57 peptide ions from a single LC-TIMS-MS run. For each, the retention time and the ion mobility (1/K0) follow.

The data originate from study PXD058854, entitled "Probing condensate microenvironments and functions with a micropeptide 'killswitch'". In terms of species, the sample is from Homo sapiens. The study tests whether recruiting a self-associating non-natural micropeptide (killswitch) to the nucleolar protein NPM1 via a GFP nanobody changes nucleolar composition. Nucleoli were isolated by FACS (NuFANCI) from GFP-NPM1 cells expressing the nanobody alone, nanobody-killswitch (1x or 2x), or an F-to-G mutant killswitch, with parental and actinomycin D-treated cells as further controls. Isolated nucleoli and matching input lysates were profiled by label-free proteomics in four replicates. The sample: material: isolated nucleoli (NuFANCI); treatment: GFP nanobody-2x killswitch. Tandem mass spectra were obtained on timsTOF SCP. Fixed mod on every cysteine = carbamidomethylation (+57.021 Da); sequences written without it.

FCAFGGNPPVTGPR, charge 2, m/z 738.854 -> 1/K0 0.995, RT 32.6 min
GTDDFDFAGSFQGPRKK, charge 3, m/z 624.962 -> 1/K0 0.836, RT 31.8 min
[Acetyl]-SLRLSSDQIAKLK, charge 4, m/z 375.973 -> 1/K0 0.706, RT 14.2 min
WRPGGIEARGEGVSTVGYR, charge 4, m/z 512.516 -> 1/K0 0.837, RT 26.6 min
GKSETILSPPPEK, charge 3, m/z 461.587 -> 1/K0 0.701, RT 21.1 min
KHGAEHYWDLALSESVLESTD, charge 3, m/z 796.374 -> 1/K0 0.923, RT 44.4 min
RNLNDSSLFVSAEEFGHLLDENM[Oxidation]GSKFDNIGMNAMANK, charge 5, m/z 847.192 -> 1/K0 1.054, RT 59.5 min
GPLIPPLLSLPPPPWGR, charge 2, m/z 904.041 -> 1/K0 1.148, RT 62.8 min
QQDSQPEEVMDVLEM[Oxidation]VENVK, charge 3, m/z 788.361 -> 1/K0 1.046, RT 55.3 min
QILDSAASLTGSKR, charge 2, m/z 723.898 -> 1/K0 1.067, RT 27.4 min
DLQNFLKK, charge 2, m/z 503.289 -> 1/K0 0.847, RT 29.8 min
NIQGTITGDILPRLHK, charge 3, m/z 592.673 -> 1/K0 0.843, RT 39.6 min
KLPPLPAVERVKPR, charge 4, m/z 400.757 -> 1/K0 0.728, RT 27.3 min
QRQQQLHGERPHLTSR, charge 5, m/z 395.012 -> 1/K0 0.707, RT 11.5 min
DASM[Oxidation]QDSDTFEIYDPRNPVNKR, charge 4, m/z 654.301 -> 1/K0 0.856, RT 31.5 min
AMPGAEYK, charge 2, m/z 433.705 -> 1/K0 0.766, RT 15.6 min
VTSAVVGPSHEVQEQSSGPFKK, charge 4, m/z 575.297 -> 1/K0 0.871, RT 22.9 min
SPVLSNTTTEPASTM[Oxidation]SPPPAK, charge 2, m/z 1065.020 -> 1/K0 1.201, RT 22.8 min
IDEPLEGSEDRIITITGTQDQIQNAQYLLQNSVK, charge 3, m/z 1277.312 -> 1/K0 1.241, RT 53.6 min
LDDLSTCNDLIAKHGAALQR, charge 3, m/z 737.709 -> 1/K0 0.968, RT 42.3 min
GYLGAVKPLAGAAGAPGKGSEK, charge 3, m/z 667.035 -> 1/K0 1.020, RT 27.2 min
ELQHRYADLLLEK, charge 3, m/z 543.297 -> 1/K0 0.810, RT 31.2 min
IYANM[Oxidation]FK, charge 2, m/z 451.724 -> 1/K0 0.781, RT 20.1 min
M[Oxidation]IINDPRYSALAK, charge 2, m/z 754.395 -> 1/K0 1.090, RT 27.3 min
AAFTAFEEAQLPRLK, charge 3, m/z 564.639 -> 1/K0 0.830, RT 42.7 min
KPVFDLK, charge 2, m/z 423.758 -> 1/K0 0.781, RT 23.8 min
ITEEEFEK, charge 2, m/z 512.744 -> 1/K0 0.846, RT 19.2 min
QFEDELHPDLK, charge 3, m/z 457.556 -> 1/K0 0.792, RT 28.8 min
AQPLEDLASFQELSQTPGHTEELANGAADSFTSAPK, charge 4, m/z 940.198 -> 1/K0 1.168, RT 50.4 min
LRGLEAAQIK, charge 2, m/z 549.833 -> 1/K0 0.867, RT 22.4 min
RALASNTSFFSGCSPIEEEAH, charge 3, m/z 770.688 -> 1/K0 0.913, RT 37.3 min
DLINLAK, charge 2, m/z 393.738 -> 1/K0 0.738, RT 32.6 min
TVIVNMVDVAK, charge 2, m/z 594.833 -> 1/K0 0.951, RT 37.7 min
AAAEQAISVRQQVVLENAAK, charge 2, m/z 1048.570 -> 1/K0 1.276, RT 30.2 min
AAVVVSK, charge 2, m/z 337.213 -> 1/K0 0.673, RT 12.6 min
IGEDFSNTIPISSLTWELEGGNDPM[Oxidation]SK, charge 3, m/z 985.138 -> 1/K0 1.048, RT 57.2 min
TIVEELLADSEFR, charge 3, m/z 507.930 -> 1/K0 0.801, RT 54.8 min
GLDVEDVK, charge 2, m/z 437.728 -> 1/K0 0.787, RT 22.5 min
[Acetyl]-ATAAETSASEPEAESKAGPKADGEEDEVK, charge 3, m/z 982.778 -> 1/K0 1.068, RT 20.6 min
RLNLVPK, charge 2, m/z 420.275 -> 1/K0 0.785, RT 20.3 min
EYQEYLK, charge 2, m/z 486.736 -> 1/K0 0.848, RT 20.8 min
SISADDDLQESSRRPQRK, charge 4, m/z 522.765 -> 1/K0 0.752, RT 13.6 min
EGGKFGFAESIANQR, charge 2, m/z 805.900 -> 1/K0 1.058, RT 30.4 min
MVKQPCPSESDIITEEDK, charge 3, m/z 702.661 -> 1/K0 0.892, RT 25.6 min
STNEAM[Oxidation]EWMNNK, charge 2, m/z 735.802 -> 1/K0 0.974, RT 23.2 min
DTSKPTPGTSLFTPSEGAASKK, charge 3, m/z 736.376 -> 1/K0 1.009, RT 26.0 min
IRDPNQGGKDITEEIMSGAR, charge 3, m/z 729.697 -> 1/K0 0.908, RT 31.5 min
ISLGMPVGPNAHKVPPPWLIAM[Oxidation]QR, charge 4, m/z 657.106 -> 1/K0 0.922, RT 45.0 min
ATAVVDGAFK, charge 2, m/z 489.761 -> 1/K0 0.833, RT 23.9 min
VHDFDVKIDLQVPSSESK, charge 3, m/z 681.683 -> 1/K0 0.864, RT 38.1 min
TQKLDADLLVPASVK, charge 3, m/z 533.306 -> 1/K0 0.851, RT 37.4 min
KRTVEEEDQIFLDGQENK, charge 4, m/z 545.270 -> 1/K0 0.829, RT 26.2 min
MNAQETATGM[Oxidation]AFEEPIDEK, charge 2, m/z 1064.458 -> 1/K0 1.185, RT 30.6 min
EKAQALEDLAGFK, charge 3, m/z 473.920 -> 1/K0 0.763, RT 34.6 min
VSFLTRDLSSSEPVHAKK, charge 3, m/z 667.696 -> 1/K0 0.921, RT 26.9 min
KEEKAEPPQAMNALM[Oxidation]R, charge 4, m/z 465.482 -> 1/K0 0.768, RT 20.5 min
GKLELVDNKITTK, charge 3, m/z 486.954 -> 1/K0 0.749, RT 23.3 min